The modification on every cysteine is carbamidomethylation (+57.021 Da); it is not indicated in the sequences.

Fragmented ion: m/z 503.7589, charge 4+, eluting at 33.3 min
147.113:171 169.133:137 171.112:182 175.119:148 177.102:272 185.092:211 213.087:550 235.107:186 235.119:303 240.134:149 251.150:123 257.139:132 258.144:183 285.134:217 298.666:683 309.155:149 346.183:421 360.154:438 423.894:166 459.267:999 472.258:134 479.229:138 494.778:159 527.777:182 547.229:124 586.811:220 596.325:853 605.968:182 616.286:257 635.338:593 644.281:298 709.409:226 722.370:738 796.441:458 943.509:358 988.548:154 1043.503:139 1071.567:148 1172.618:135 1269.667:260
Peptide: VPDFFHPTQFSIHLNGR
Certainty: almost certain, 99%
Not ruled out: nothing close
Calculated monoisotopic mass: 2011.0064 Da
Intensity explained: 77%
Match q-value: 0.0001
Protein match: Oxidoreductase domain protein (Cthe_2822, A3DJ92)
Position in protein: 251-267
Organism: Acetivibrio thermocellus
Neutral mass: 2011.006 Da
Fragment annotation:
147.113 171 ?
169.133 137 a2
171.112 182 ?
175.119 148 y1
177.102 272 ?
185.092 211 internal PD-28
213.087 550 internal PD
235.107 186 internal FS
235.119 303 internal HP
240.134 149 ?
251.150 123 internal IH
257.139 132 internal FH-28
258.144 183 ?
285.134 217 internal FH
298.666 683 y5^2
309.155 149 ?
346.183 421 y3
360.154 438 internal PDF
423.894 166 y11^3
459.267 999 y4
472.258 134 y8^2
479.229 138 ?
494.778 159 ?
527.777 182 y9-17^2
547.229 124 internal DFFH
586.811 220 y10^2
596.325 853 y5
605.968 182 y15^3
616.286 257 ?
635.338 593 y11^2
644.281 298 internal PDFFH
709.409 226 y6
722.370 738 ?
796.441 458 y7
943.509 358 y8
988.548 154 ?
1043.503 139 ?
1071.567 148 y9
1172.618 135 y10
1269.667 260 y11

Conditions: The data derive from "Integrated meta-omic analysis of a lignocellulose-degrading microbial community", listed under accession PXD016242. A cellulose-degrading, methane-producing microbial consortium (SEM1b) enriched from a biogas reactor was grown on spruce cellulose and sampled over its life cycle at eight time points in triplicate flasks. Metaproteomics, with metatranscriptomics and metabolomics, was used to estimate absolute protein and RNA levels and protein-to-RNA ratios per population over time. Sample conditions: organism: SEM1b microbial consortium (Ruminiclostridium thermocellum, Coprothermobacter proteolyticus, Methanothermobacter thermautotrophicus and others); material: cells from culture; medium: spruce cellulose medium; time: 13 h. Protein digestion was performed with trypsin. The mass spectrometer used was Q Exactive, with HCD as the fragmentation method.